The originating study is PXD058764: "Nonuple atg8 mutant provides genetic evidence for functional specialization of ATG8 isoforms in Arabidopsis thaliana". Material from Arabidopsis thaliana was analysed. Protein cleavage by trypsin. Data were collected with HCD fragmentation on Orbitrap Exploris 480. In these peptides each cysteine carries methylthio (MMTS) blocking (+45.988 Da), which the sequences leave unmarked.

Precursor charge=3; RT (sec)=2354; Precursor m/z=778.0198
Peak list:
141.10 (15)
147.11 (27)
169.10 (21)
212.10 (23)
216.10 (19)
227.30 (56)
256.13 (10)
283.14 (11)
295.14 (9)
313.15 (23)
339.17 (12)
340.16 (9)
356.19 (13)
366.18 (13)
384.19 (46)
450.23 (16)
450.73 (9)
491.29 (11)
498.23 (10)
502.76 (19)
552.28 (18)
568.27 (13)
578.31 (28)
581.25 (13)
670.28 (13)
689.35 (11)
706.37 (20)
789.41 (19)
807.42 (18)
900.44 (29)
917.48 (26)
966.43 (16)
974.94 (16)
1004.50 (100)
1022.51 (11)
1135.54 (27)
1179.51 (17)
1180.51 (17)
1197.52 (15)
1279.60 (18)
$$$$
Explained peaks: no assignments
Best match: unknown
Measured neutral mass: 2331.038 Da